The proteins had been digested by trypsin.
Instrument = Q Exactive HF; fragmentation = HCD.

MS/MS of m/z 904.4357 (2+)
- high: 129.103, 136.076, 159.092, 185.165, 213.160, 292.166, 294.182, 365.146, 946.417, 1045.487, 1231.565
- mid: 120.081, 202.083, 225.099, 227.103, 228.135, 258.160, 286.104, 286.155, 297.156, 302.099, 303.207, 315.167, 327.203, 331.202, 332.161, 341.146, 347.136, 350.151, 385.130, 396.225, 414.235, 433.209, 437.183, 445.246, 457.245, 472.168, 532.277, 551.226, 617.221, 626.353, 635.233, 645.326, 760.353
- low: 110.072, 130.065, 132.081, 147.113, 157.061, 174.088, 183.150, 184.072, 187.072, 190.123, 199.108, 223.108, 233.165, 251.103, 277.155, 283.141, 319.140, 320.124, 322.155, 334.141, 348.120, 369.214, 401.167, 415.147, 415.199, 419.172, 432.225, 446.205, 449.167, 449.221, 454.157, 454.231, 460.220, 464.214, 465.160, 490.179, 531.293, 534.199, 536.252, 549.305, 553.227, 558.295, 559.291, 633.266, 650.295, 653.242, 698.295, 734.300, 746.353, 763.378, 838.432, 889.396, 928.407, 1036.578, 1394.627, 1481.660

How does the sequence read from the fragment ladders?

The precursor has m/z 904.4357 and charge 2+, which gives a neutral mass of 1806.857 Da.

y ladder (C-terminus first), start = water + proton (19.018):
y2 294.182: +275.164 = a mass that would fit F + K
y3 457.245: +163.063 = Y
y4 558.295: +101.050 = T
y5 645.326: +87.031 = S
y6 760.353: +115.027 = D
y7 889.396: +129.043 = E
y8 946.417: +57.021 = G
y9 1045.487: +99.070 = V
y10 1231.565: +186.078 = W
y11 1394.627: +163.062 = Y
y12 1481.660: +87.033 = S
The whole peptide (MH+) lies 326.20 above the last y ion, matching a gap that this step does not resolve

Stepping through the b ions from the N-terminus, beginning from a proton (1.007):
b2 213.160: +212.153 = a mass that would fit L/I + V
b3 327.203: +114.043 = N
b4 414.235: +87.032 = S
b6 763.378: +349.143 = a mass that would fit W + Y

So far the sequence reads <212.153>NSYWVGEDSTY<275.164>, with masses in place of the unread parts.

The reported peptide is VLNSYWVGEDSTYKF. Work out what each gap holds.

Gap 212.153 -> VL (212.152)
Gap 275.164 -> KF (275.163)
The peptide's calculated mass is 1806.846 Da.

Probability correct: 99%
Identified fragments:
- 120.081: imm(F)
- 136.076: imm(Y)
- 159.092: imm(W)
- 174.088: internal-NS-28
- 184.072: internal-NS-18
- 185.165: a(2)
- 187.072: internal-GE
- 202.083: internal-NS
- 213.160: b(2)
- 223.108: internal-SY-28
- 228.135: internal-LN
- 251.103: internal-SY
- 258.160: internal-WV-28
- 277.155: y(2)-17
- 286.155: internal-WV
- 292.166: internal-YK
- 294.182: y(2)
- 297.156: internal-LNS-18
- 302.099: internal-GED
- 315.167: internal-LNS
- 322.155: internal-YW-28
- 327.203: b(3)
- 347.136: internal-NSY-18
- 350.151: internal-YW
- 365.146: internal-NSY
- 396.225: b(4)-18
- 401.167: internal-VGED
- 414.235: b(4)
- 419.172: internal-SYW-18
- 437.183: internal-SYW
- 449.221: internal-YWV
- 457.245: y(3)
- 536.252: internal-SYWV
- 551.226: internal-NSYW
- 558.295: y(4)
- 559.291: b(5)-18
- 645.326: y(5)
- 746.353: b(6)-17
- 760.353: y(6)
- 763.378: b(6)
- 889.396: y(7)
- 928.407: y(8)-18
- 946.417: y(8)
- 1045.487: y(9)
- 1231.565: y(10)
- 1394.627: y(11)
- 1481.660: y(12)